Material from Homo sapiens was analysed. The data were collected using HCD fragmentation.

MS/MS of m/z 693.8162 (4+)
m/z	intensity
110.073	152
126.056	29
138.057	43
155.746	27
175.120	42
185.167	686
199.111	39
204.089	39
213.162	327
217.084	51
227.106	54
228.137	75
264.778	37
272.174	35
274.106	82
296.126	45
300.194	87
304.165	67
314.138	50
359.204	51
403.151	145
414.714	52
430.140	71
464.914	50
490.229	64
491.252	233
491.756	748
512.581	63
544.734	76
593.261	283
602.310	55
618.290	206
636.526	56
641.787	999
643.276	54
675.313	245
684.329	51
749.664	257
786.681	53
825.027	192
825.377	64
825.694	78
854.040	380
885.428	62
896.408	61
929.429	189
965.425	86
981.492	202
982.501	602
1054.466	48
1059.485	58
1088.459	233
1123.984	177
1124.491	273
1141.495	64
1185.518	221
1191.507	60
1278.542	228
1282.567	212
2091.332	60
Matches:
1. VLSPEPDHDSLYHPPPEEDQGEER - 0.90
Mods: none
Elemental formula: C119H174N32O45
Theoretical neutral mass: 2771.2311 Da
Matched intensity: 56%
Bonds covered: 10 of 23
Protein match: Proline-rich acidic protein 1 (PRAP1, Q96NZ9)
Residues: 102-125
Residues the ladder does not order: V1-L2, P4-E5, P6-H13, P16-D19, G21-E22
Assigned peaks: 175.120 is y1; 304.165 is y2; 490.229 is y4; 618.290 is y5; 1088.459 is y9; 544.734 is y9 2+; 1185.518 is y10; 593.261 is y10 2+; 1282.567 is y11; 641.787 is y11 2+; 1123.984 is y19 2+; 749.664 is y19 3+; 825.027 is y21 3+; 854.040 is y22 3+; 213.162 is b2; 300.194 is b3; 1059.485 is b10-H2O; 185.167 is a2; 199.111 is internal-PE-CO; 227.106 is internal-PE; 296.126 is internal-SPE-H2O; 314.138 is internal-SPE; 110.073 is immonium H; 1124.491 is y19 2+ isotope